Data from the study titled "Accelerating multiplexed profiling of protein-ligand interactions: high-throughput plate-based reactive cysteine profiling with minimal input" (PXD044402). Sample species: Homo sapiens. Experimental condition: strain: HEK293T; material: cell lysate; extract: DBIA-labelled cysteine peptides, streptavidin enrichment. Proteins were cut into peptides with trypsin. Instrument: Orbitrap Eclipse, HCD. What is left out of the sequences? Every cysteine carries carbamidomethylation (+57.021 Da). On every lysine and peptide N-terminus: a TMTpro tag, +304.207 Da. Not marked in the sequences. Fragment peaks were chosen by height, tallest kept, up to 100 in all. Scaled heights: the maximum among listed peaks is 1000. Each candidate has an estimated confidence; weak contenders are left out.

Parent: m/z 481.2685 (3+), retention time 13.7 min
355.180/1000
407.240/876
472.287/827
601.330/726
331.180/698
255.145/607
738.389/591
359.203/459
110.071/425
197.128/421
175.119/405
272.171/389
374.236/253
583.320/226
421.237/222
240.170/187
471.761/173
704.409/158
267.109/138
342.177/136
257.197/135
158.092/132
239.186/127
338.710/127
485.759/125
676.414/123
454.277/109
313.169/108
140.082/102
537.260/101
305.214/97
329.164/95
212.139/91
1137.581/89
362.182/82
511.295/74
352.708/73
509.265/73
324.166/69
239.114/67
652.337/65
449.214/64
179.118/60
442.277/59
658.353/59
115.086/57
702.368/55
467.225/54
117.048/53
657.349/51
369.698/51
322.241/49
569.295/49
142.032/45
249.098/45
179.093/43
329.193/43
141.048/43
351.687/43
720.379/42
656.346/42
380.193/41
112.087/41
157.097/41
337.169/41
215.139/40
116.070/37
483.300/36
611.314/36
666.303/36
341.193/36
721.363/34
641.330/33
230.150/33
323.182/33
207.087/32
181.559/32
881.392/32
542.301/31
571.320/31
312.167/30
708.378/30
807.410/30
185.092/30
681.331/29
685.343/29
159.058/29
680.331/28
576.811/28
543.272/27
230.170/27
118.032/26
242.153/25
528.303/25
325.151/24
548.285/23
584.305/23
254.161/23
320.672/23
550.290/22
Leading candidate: HYVHLERSP (confidence 0.50) / HYVHELRSP (confidence 0.45)
The order of two neighbouring residues is in doubt.
Measured neutral mass: 1440.784 Da
Interpreted peaks (best match):
110.071,imm. H
112.087,imm. R-NH3
116.070,y1+
185.092,y2-H2O+
305.214,cleaved tag
341.193,y3-H2O+
342.177,y3-NH3+
352.708,b3++
359.203,y3+
362.182,internal HLE-H2O
369.698,y6++
380.193,internal HLE
421.237,b4++
442.277,b1+
542.301,b6++
583.320,y5-H2O+
584.305,y5-NH3+
601.330,y5+
676.414,a3+
704.409,b3+
720.379,y6-H2O+
721.363,y6-NH3+
738.389,y6+